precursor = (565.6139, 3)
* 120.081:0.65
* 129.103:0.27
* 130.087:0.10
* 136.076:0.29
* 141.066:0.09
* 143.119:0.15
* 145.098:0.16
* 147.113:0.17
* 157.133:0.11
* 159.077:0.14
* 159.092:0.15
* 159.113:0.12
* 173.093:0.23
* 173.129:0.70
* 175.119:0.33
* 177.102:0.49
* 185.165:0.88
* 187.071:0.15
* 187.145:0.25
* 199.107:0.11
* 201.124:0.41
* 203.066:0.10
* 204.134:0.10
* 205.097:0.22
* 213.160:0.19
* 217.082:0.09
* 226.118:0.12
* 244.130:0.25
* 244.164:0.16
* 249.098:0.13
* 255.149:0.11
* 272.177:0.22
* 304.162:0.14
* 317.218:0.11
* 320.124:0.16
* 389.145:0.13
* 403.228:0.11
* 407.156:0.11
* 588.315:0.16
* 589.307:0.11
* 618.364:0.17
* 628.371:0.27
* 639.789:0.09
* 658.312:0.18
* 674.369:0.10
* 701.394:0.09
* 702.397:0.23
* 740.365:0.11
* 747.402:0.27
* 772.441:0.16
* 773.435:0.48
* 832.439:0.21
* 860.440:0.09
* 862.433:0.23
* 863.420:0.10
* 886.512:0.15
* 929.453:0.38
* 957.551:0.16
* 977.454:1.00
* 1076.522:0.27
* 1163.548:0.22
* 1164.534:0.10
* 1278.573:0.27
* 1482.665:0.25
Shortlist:
- VIGFDSVDDESKVER [99%]
Elemental formula: C72H115N19O28
Precursor error: +2.3 ppm
Intensity explained: 37%
Bond coverage: 11 of 14
Observed mass: 1693.820 Da
Assignments: 120.081 immonium F; 175.119 y1+; 185.165 a2+; 213.160 b2+; 304.162 y2+; 320.124 int(GFD); 403.228 y3+; 407.156 int(GFDS); 618.364 y5+; 639.789 y11++; 747.402 y6+; 862.433 y7+; 977.454 y8+; 1076.522 y9+; 1163.548 y10+; 1278.573 y11+; 1482.665 y13+

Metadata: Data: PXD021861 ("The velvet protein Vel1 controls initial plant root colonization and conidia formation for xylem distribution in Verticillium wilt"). Material from Verticillium dahliae JR2 was analysed. Recorded for this sample: strain: JR2; material: mycelium; medium: potato dextrose medium; time: 72 h growth; extract: GFP-Trap affinity pull-down. The protease used was trypsin. Measurements were performed with Q Exactive HF as the instrument. Fragment peaks have been charge-reduced to 1+ wherever their charge could be determined.